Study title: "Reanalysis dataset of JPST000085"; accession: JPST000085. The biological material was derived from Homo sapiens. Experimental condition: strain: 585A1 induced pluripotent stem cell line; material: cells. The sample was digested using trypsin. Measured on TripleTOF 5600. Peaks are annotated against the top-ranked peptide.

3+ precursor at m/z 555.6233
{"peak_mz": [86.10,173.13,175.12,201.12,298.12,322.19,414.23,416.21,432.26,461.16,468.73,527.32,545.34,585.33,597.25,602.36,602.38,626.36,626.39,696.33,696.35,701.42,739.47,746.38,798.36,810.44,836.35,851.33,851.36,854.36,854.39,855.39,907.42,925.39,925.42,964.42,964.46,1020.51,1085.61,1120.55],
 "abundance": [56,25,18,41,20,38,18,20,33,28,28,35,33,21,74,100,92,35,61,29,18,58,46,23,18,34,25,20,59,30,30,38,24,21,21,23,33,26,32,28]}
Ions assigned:
175.12 → y_1
432.26 → y_4
545.34 → y_5
602.36 → y_6
701.42 → y_7
461.16 → b_3
851.36 → b_7
964.42 → b_8
527.32 → y_5-H2O
585.33 → y_6-NH3
86.10 → imm. L/I
Peptide matches:
* YC[+57.0215]HYVAGLVGIGLSR	0.99
Monoisotopic mass: 1663.8504 Da
Mass error: -1.4 ppm
Bond coverage: 7 of 14
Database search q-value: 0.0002
Neutral mass: 1663.848 Da
Residues whose order the peaks leave open: Y1-H3, Y4-G7, G12-S14